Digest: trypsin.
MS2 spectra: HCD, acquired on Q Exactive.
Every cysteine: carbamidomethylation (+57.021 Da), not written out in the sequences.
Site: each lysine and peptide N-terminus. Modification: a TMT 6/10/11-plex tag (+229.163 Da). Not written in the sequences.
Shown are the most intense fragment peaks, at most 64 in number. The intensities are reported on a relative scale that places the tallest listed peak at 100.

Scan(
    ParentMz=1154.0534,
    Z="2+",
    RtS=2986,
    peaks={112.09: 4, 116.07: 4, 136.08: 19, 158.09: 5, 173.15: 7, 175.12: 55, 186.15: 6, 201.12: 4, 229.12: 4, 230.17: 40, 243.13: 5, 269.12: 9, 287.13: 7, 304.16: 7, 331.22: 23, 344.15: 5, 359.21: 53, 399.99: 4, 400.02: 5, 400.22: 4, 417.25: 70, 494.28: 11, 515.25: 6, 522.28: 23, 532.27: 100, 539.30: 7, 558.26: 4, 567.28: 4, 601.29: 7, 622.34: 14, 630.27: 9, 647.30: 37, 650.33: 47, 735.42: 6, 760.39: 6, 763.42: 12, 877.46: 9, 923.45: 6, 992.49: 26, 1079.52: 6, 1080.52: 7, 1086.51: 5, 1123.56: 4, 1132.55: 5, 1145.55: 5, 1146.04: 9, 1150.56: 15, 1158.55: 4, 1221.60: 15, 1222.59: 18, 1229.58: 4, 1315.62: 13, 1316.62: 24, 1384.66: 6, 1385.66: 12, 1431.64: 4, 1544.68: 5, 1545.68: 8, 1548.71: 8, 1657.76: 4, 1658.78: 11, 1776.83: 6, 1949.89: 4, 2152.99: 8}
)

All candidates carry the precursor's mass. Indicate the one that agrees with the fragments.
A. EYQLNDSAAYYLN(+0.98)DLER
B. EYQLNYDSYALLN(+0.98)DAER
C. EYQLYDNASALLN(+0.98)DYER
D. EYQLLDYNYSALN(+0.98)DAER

A: EYQLNDSAAYYLN(+0.98)DLER.

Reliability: 0.99
Interpreted peaks: 112.09 -> R-17 immonium, 136.08 -> Y immonium, 158.09 -> y1-17, 175.12 -> y1, 201.12 -> int(LN(+0.98)-28), 229.12 -> int(LN(+0.98)), 230.17 -> tag ion, 243.13 -> int(LE), 287.13 -> y2-17, 304.16 -> y2, 331.22 -> a1, 344.15 -> int(LN(+0.98)D), 359.21 -> b1, 400.22 -> y3-17, 417.25 -> y3, 494.28 -> a2, 515.25 -> y4-17, 522.28 -> b2, 532.27 -> y4, 622.34 -> a3, 630.27 -> y5-17, 647.30 -> y5, 650.33 -> b3, 735.42 -> a4, 760.39 -> y6, 763.42 -> b4, 877.46 -> b5, 923.45 -> y7, 992.49 -> b6, 1079.52 -> b7, 1080.52 -> b7 M+1, 1086.51 -> y8, 1132.55 -> b8-18, 1145.55 -> p-17^2, 1146.04 -> p-17^2 M+1, 1150.56 -> b8, 1221.60 -> b9, 1222.59 -> b9 M+1, 1315.62 -> y11, 1384.66 -> b10, 1544.68 -> y13, 1545.68 -> y13 M+1, 1657.76 -> y14